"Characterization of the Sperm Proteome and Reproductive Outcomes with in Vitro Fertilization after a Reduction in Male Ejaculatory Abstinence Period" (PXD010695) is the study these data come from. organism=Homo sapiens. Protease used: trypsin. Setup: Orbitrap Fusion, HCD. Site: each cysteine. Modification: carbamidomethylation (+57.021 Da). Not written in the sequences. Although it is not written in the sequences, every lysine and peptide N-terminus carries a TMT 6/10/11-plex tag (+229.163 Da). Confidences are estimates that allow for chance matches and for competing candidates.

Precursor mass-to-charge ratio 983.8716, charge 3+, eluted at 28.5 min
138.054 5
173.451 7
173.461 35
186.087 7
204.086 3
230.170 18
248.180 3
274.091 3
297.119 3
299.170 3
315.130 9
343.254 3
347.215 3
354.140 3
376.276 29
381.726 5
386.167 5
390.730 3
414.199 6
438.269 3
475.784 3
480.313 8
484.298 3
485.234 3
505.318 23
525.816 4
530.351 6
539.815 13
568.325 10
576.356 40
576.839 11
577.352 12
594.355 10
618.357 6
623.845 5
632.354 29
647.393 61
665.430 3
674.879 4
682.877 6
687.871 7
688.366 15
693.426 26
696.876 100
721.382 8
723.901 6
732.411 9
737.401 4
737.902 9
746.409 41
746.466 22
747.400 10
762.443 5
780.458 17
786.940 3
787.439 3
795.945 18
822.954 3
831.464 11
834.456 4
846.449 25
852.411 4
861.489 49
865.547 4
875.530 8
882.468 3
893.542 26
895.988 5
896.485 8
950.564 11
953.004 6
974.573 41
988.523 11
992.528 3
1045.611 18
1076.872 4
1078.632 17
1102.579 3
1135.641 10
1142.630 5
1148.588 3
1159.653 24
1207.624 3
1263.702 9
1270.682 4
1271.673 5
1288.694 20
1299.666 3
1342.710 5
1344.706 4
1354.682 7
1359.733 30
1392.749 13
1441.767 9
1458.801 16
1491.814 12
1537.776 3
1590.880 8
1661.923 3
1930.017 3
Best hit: LHNVSLGQGQEVVAENALDVAAEK
Confidence: almost certain
Theoretical neutral mass: 2948.5973 Da | Precursor error: -1.5 ppm | Matched intensity: 80% | Bond coverage: 23 of 23 | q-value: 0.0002 | Organism: Homo sapiens | Residues the ladder does not order: none
Annotation:
mz,ion
186.087,int. GQ
230.170,intact tag
297.119,int. GQE-H2O
299.170,int. LGQ
315.130,int. GQE
343.254,b1
347.215,b4++
376.276,y1
381.726,b5-H2O++
386.167,int. AENA
390.730,b5++
414.199,int. GQEV
438.269,b6-H2O++
475.784,b7++
480.313,b2
505.318,y2
539.815,b8++
568.325,b9++
576.356,y3
594.355,b3
623.845,b10-NH3++
632.354,b10++
647.393,y4
665.430,a4
687.871,b11-H2O++
688.366,b11-NH3++
693.426,b4
696.876,b11++
737.401,b12-H2O++
737.902,b12-NH3++
746.409,b12++
746.466,y5
762.443,b5-H2O
780.458,b5
786.940,b13-H2O++
787.439,b13-NH3++
795.945,b13++
822.954,b14-NH3++
831.464,b14++
861.489,y6
865.547,a6
875.530,b6-H2O
893.542,b6
895.988,b15++
896.485,b15++ iso1
950.564,b7
953.004,b16++
974.573,y7
988.523,b17++
1045.611,y8
1102.579,b19++
1135.641,b9
1142.630,y9-NH3
1159.653,y9
1263.702,b10
1270.682,y10-H2O
1271.673,y10-NH3
1288.694,y10
1342.710,y11-NH3
1359.733,y11
1392.749,b11
1441.767,y12-NH3
1458.801,y12
1491.814,b12
1590.880,b13
1661.923,b14